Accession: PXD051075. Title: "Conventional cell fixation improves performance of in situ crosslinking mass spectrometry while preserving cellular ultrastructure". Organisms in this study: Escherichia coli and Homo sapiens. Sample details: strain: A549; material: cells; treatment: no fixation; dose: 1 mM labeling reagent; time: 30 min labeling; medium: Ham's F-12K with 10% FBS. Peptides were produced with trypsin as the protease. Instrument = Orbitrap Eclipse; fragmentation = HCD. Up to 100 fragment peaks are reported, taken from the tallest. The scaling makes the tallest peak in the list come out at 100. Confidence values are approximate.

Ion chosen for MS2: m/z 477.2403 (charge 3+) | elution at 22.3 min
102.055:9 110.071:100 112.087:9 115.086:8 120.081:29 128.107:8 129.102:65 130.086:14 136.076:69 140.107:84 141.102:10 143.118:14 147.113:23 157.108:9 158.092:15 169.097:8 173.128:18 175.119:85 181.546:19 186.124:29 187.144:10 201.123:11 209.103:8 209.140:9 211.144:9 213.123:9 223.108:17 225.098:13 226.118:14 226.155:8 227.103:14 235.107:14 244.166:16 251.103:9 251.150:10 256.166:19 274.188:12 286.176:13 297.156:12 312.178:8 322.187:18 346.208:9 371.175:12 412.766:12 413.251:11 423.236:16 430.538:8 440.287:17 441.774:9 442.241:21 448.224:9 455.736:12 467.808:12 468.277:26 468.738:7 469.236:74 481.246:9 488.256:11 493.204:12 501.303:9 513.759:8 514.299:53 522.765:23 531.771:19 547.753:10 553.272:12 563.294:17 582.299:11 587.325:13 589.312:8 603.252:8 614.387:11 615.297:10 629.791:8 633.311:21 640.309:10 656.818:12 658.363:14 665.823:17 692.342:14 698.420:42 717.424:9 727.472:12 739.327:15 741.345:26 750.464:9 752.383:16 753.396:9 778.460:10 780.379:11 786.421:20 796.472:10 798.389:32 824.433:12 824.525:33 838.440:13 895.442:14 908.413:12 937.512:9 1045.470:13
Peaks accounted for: 493.204: y4, 908.413: y8, 1045.470: y9, 615.297: y10++, 665.823: y11++, 201.123: b2, 937.512: b8, 251.103: y2-H2O, 603.252: y5-H2O, 656.818: y11-H2O++, 173.128: a2, 110.071: Imm-H, 136.076: Imm-Y
Best match: VTK(prop)HSTVQHSYS (tentative, 40%)
Observed mass: 1428.699 Da